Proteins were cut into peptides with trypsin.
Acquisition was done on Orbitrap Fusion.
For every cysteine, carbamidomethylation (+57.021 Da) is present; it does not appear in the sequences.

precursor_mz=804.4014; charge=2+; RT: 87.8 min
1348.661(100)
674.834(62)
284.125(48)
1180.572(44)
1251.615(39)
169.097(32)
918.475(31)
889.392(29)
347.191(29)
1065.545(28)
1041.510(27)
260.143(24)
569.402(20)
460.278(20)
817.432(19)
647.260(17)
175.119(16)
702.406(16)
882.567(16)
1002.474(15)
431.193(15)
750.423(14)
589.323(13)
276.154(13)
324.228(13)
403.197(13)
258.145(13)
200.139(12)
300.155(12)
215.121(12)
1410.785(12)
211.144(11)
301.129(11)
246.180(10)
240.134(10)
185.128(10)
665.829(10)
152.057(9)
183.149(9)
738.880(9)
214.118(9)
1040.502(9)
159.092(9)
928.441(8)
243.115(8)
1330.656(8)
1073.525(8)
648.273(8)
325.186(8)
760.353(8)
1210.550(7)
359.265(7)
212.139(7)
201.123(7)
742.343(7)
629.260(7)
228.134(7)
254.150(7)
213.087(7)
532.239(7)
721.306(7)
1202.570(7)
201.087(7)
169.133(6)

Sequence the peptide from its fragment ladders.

With m/z 804.4014 and charge 2+, the precursor has a neutral mass of 1606.788 Da.

y ladder, starting at 19.018 for water plus a proton, read from the C-terminus:
y2 276.154: +257.136 = a mass that would fit A + W, or E + K, or R + T
y3 347.191: +71.037 = A
y4 460.278: +113.087 = L/I
y5 589.323: +129.045 = E
y6 702.406: +113.083 = L/I
y7 817.432: +115.026 = D
y8 918.475: +101.043 = T
y9 1065.545: +147.070 = F
y10 1180.572: +115.027 = D
y11 1251.615: +71.043 = A
y12 1348.661: +97.046 = P
From the final y ion to the full peptide (MH+): 259.13 = a mass that would fit K + M

Together the steps give (259.13 Da)PADFTDLELA(257.136 Da), with each open stretch written as its mass. L is written for L/I.

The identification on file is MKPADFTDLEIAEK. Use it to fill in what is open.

The gap of 259.13 is MK, calculated 259.135.
The gap of 257.136 is EK, calculated 257.138.
The whole peptide comes to 1606.791 Da, against 1606.788 measured.

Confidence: very high
Fragment annotation:
mz,ion
169.097,internal PA
185.128,internal IA
201.087,internal AE
243.115,b2-NH3
258.145,y2-H2O
260.143,b2
276.154,y2
284.125,internal PAD
347.191,y3
431.193,internal PADF
460.278,y4
532.239,internal PADFT
589.323,y5
665.829,y12-H2O++
674.834,y12++
702.406,y6
738.880,y13++
817.432,y7
918.475,y8
1002.474,b9-NH3
1065.545,y9
1180.572,y10
1251.615,y11
1330.656,y12-H2O
1348.661,y12